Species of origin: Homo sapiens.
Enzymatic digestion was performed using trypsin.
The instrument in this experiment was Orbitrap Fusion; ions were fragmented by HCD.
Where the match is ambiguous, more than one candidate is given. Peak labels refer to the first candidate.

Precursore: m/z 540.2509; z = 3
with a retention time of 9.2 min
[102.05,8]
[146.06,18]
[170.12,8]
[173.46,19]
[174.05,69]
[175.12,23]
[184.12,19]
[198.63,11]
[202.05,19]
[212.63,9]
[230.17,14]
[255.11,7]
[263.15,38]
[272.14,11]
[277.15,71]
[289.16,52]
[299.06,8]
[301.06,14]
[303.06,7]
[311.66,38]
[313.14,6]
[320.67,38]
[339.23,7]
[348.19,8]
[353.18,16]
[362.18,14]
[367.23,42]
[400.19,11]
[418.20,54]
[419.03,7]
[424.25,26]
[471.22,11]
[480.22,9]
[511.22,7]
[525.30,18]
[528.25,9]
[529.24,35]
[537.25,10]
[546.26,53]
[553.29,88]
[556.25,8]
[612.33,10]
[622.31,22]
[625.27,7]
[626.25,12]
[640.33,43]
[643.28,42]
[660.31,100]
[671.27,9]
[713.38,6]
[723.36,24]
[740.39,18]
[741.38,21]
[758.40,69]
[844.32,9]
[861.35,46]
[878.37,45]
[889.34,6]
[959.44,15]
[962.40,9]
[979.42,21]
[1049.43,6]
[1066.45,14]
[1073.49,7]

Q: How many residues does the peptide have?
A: Its length is 11 residues.

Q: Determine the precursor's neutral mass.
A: The neutral mass is 1617.731 Da, from (m/z − 1.00728) × 3.

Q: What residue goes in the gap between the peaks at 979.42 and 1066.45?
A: They sit 87.03 apart, and that matches serine (S) (residue mass 87.03).

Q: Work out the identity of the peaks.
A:
imm. E 102.05
y1 175.12
b1^2 184.12
b2^2 212.63
tag ion 230.17
y2-NH3 272.14
b3^2 277.15
y2 289.16
b4-H2O^2 311.66
b4^2 320.67
a1 339.23
b5-H2O^2 362.18
b1 367.23
y3-H2O 400.19
y3 418.20
b2 424.25
b6-H2O^2 471.22
b6^2 480.22
a3 525.30
y4-H2O 528.25
y4-NH3 529.24
b7^2 537.25
y4 546.26
b3 553.29
a4 612.33
b4-H2O 622.31
b4 640.33
y5-NH3 643.28
y5 660.31
a5 713.38
b5-H2O 723.36
b5 741.38
y6-NH3 861.35
y6 878.37
b6 959.44
y7-NH3 962.40
y7 979.42
y8-NH3 1049.43
y8 1066.45
b7 1073.49

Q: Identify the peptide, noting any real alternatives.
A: (tmt)-HGESTW(diox)NQENR (confidence 90%)

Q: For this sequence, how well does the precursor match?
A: m/z calculated: 540.2518. Resulting error: -1.6 ppm.